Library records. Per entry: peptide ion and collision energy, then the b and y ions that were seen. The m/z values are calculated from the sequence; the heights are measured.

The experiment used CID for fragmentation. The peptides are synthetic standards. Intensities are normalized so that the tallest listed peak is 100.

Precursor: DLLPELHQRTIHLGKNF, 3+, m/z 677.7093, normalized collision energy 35
229.118=6 b2
233.126=1 y4++
280.129=1 y2
342.202=3 b3
358.198=1 y6++
408.224=1 y3
409.724=1 b7++
439.255=1 b4
465.246=1 y4
465.264=1 y8++
543.314=1 y9++
551.804=1 b9++
568.298=1 b5
578.330=2 y5
602.328=21 b10++
607.344=2 y10++
658.870=3 b11++
715.389=2 y6
727.399=3 b12++
732.415=4 y12++
783.941=3 b13++
796.936=1 y13++
818.441=1 b7
828.473=1 y7
845.463=100 y14++
876.499=5 b15++
902.005=15 y15++
929.520=1 y8
933.521=1 b16++
946.499=1 b8
958.547=1 y16++
1085.621=1 y9
1102.600=1 b9
1213.680=1 y10
1316.732=1 b11
1350.739=1 y11

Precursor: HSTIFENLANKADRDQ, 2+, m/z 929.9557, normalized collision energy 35
326.146=1 b3
418.204=20 y3
439.230=4 b4
459.225=1 y8++
507.256=1 b9++
533.231=8 y4
564.278=1 b10++
572.789=2 y10++
586.298=5 b5
604.269=16 y5
628.325=1 b11++
637.310=1 y11++
663.844=1 b12++
710.844=3 y12++
715.341=9 b6
721.357=1 b13++
732.363=10 y6
767.386=4 y13++
799.408=16 b14++
817.910=22 y14++
829.384=10 b7
846.406=19 y7
856.921=100 b15++
861.426=35 y15++
917.444=16 y8
942.468=6 b8
1013.505=10 b9
1030.528=14 y9
1127.548=13 b10
1144.571=28 y10
1255.643=12 b11
1273.613=18 y11
1326.680=4 b12
1420.682=25 y12
1441.707=19 b13
1533.766=8 y13
1597.808=1 b14
1634.813=9 y14
1712.835=1 b15
1721.845=3 y15

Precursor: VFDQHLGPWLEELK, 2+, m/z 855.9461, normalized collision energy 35
247.144=1 b2
260.197=3 y2
362.171=3 b3
389.239=3 y3
399.201=1 b7++
486.263=1 y8++
490.230=2 b4
518.282=7 y4
540.767=1 b9++
597.309=1 b10++
611.335=8 y10++
627.289=19 b5
631.366=6 y5
661.830=2 b11++
675.364=10 y11++
726.351=6 b12++
740.373=51 b6
782.893=2 b13++
797.394=16 b7
806.412=9 y13++
817.445=2 y6
894.447=1 b8
914.498=21 y7
971.520=100 y8
1080.526=6 b9
1084.604=40 y9
1193.610=9 b10
1221.663=19 y10
1322.653=8 b11
1349.721=1 y11
1451.695=11 b12
1464.748=2 y12
1564.779=7 b13
1611.817=1 y13

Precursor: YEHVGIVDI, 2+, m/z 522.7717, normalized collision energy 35
247.129=50 y2
265.124=2 b4++
293.113=3 b2
346.197=16 y3
350.177=1 b6++
399.711=5 b7++
430.172=8 b3
441.240=1 y8++
457.224=64 b8++
459.281=1 y4
516.303=1 y5
529.241=3 b4
586.262=3 b5
615.371=4 y6
699.346=50 b6
752.430=4 y7
798.414=100 b7
881.473=1 y8
913.441=49 b8

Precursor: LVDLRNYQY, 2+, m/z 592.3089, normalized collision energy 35
182.081=8 y1
213.160=13 b2
299.190=1 b5++
310.140=9 y2
328.187=8 b3
356.211=1 b6++
372.177=1 y5++
437.743=8 b7++
441.271=2 b4
473.203=3 y3
486.233=2 y7++
501.772=100 b8++
535.767=2 y8++
597.372=5 b5
711.415=7 b6
743.347=9 y5
856.431=8 y6
874.478=28 b7
971.458=50 y7
1002.537=34 b8
1070.526=1 y8

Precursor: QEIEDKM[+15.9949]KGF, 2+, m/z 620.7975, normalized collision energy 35
223.108=30 y2
258.108=49 b2
313.670=4 y5++
351.203=32 y3
371.184=67 y6++
371.193=67 b3
372.182=7 b6++
435.705=19 y7++
445.700=3 b7++
492.247=87 y8++
498.238=67 y4
509.747=66 b8++
538.258=96 b9++
556.768=42 y9++
626.333=71 y5
741.360=86 y6
743.357=9 b6
870.403=74 y7
890.392=10 b7
983.487=100 y8
1018.487=3 b8
1075.509=1 b9
1112.529=5 y9

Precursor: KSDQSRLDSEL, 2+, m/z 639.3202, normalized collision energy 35
216.134=3 b2
261.145=1 y2
331.161=23 b3
348.177=5 y3
351.680=1 b6++
408.222=2 b7++
459.220=1 b4
463.203=1 y4
465.736=74 b8++
474.243=1 y8++
509.252=12 b9++
531.757=1 y9++
546.252=2 b5
573.773=100 b10++
575.273=2 y10++
576.288=3 y5
702.353=9 b6
732.389=5 y6
815.437=7 b7
819.421=14 y7
930.464=41 b8
947.479=51 y8
1017.496=3 b9
1062.506=26 y9
1146.539=2 b10
1149.538=74 y10

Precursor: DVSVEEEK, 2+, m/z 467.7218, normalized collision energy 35
147.113=1 y1
215.103=24 b2
276.155=2 y2
302.135=6 b3
317.158=1 y5++
360.674=3 y6++
401.203=13 b4
405.198=3 y3
410.208=2 y7++
530.246=2 b5
534.241=63 y4
633.309=11 y5
659.288=2 b6
720.341=100 y6
788.331=2 b7
819.409=1 y7

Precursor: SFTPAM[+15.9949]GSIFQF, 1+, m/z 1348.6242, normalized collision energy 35
433.208=1 b4
441.213=1 y3
504.245=1 b5
554.297=1 y4
641.329=1 y5
651.281=3 b6
698.351=2 y6
708.302=1 b7
795.334=2 b8
845.386=10 y7
908.418=15 b9
916.423=3 y8
1013.476=100 y9
1055.487=16 b10
1114.524=32 y10
1183.545=46 b11
1261.592=1 y11

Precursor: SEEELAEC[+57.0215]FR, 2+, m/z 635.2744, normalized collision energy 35
217.082=11 b2
322.187=14 y2
341.652=1 y5++
346.124=10 b3
398.195=2 y6++
462.716=1 y7++
475.167=21 b4
482.218=46 y3
527.237=23 y8++
588.251=48 b5
591.758=1 y9++
611.261=86 y4
659.288=33 b6
682.298=100 y5
788.331=23 b7
795.382=38 y6
924.424=21 y7
948.362=12 b8
1053.467=22 y8
1095.430=12 b9

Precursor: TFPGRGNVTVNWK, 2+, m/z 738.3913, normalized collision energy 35
249.123=1 b2
308.664=1 b6++
333.192=9 y2
346.176=1 b3
373.713=1 y6++
403.198=1 b4
415.219=1 b8++
447.235=13 y3
459.246=1 y8++
465.743=1 b9++
515.277=2 b10++
537.296=1 y9++
546.303=6 y4
559.299=5 b5
572.299=5 b11++
614.333=100 y11++
647.351=13 y5
665.339=10 b12++
687.867=7 y12++
746.420=1 y6
829.432=15 b8
860.462=2 y7
917.484=5 y8
930.479=6 b9
1029.548=29 b10
1073.585=1 y9
1130.607=3 y10
1143.591=27 b11
1227.659=16 y11
1329.670=13 b12

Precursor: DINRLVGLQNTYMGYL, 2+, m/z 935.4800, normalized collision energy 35
295.165=1 y2
343.161=1 b3
352.187=4 y3
441.264=2 b8++
483.227=7 y4
499.262=3 b4
505.293=2 b9++
562.315=3 b10++
612.346=6 b5
646.291=6 y5
694.370=6 b12++
711.415=47 b6
747.338=13 y6
759.890=8 b13++
764.403=4 y13++
768.436=11 b7
788.401=12 b14++
821.424=10 y14++
861.381=39 y7
869.933=100 b15++
877.967=24 y15++
881.520=42 b8
989.440=23 y8
1009.579=17 b9
1102.524=7 y9
1123.622=6 b10
1159.545=29 y10
1224.670=10 b11
1258.614=7 y11
1371.698=3 y12
1387.733=12 b12
1518.773=6 b13
1527.799=1 y13
1575.795=2 b14
1641.842=1 y14